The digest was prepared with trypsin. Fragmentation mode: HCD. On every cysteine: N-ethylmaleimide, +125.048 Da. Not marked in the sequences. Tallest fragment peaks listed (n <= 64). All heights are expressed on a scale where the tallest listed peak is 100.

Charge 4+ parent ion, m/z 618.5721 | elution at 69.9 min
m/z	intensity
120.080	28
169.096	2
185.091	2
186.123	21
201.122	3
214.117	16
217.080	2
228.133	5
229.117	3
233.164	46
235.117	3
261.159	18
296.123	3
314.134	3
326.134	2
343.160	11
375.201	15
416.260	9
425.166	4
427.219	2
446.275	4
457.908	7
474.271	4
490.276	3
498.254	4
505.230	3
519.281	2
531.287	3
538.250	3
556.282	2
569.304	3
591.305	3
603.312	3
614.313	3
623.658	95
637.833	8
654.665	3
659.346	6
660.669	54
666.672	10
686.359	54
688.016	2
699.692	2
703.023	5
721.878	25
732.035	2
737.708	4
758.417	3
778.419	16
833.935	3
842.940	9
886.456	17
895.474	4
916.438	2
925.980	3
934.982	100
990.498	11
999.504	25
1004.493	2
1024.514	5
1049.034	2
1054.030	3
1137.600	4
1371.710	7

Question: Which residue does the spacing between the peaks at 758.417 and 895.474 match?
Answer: Spacing 137.057 -> histidine (H), residue mass 137.059.

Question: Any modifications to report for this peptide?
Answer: None.

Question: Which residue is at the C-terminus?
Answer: Arginine [R].

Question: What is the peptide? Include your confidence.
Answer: FLNVEPSELAPHLEHVQDAGLR (firm, 99%)

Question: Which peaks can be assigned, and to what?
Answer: Imm-F at 120.080; int(AP) at 169.096; int(PS) at 185.091; int(NV-CO) at 186.123; int(VE-CO) at 201.122; int(NV) at 214.117; int(SE) at 217.080; int(LN) at 228.133; int(VE) at 229.117; a2 at 233.164; int(PH) at 235.117; b2 at 261.159; int(EPS-H2O) at 296.123; int(EPS) at 314.134; int(NVE) at 343.160; b3 at 375.201; y4 at 416.260; int(PSEL) at 427.219; a4 at 446.275; y12^3 at 457.908; b4 at 474.271; int(PSELA) at 498.254; y14^3 at 519.281; y5 at 531.287; y10^2 at 569.304; y16^3 at 591.305; b5 at 603.312; parent-NH3^4 at 614.313; y17^3 at 623.658; y11^2 at 637.833; y6 at 659.346; y18^3 at 666.672; y12^2 at 686.359; y19^3 at 699.692; y13^2 at 721.878; y20^3 at 737.708; y7 at 758.417; y14^2 at 778.419; y15-H2O^2 at 833.935; y15^2 at 842.940; y16^2 at 886.456; y8 at 895.474; b8 at 916.438; y17-H2O^2 at 925.980; y17^2 at 934.982; y18-H2O^2 at 990.498; y18^2 at 999.504; y9 at 1024.514; y19^2 at 1049.034; y10 at 1137.600; y12 at 1371.710

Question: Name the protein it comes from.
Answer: RNA helicase (AAT19DRAFT_11595, A0A2S9ZW09, Rhodotorula toruloides), residues 1632 to 1653 (shared; other genes: 2).